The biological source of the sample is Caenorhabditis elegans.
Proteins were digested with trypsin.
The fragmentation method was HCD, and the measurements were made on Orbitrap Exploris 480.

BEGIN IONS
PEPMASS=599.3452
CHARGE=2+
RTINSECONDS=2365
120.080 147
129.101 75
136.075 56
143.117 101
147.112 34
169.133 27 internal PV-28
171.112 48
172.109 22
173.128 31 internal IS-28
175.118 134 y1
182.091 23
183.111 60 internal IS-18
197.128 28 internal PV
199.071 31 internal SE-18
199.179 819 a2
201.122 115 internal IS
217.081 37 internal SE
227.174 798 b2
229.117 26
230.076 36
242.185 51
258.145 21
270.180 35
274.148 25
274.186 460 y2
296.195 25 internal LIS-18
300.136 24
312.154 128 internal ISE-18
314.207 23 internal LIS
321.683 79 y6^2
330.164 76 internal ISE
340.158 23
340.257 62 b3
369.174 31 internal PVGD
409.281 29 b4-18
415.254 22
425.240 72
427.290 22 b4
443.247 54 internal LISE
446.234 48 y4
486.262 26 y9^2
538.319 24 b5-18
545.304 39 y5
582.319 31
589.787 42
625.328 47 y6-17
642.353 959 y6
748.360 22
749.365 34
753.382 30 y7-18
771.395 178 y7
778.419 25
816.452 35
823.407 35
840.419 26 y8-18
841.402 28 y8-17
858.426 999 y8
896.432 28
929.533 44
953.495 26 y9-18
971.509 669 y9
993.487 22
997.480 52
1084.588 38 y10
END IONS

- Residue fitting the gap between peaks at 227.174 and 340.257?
  The gap amounts to 113.083; the matching residue is leucine or isoleucine (L/I) at residue mass 113.084.

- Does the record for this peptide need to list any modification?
  No reportable modification.

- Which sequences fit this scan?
  LLISEPVGDVR (99%)